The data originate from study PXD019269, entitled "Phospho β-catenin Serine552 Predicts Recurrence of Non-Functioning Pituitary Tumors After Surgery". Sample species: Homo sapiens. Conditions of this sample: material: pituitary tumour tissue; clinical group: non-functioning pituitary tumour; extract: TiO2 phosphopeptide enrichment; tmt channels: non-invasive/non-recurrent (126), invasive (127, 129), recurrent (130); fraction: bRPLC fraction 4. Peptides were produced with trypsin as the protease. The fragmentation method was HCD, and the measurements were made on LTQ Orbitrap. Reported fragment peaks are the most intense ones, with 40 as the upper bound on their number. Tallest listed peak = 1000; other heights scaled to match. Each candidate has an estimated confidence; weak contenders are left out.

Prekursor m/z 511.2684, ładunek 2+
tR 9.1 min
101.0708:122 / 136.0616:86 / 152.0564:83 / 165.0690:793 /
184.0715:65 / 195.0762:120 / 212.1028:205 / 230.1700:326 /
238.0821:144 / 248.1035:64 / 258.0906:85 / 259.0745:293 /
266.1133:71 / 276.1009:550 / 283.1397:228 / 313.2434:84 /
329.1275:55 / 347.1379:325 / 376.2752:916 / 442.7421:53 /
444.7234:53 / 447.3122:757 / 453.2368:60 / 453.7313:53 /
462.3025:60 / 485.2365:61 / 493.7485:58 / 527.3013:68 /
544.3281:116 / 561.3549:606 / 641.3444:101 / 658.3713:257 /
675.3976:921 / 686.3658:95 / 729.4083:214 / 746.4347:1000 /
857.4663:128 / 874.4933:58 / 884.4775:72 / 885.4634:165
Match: M(ox)QANNAK(tmt), probability 0.99
Formula: C38[13C]4H73N12[15N]O14S
Monoisotopic mass: 1020.5225 Da
Error: -0.3 ppm
Explained intensity: 76%
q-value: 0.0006
Order not fixed by the main ion series: none
Fragment matches: 376.28 y1, 447.31 y2, 561.35 y3, 675.40 y4, 746.43 y5, 874.49 y6, 276.10 b2, 347.14 b3, 544.33 y3-NH3, 658.37 y4-NH3, 729.41 y5-NH3, 857.47 y6-NH3, 212.10 b2-CH4SO, 258.09 b2-H2O, 259.07 b2-NH3, 283.14 b3-CH4SO, 329.13 b3-H2O, 248.10 a2, 101.07 imm. Q, 230.17 tag ion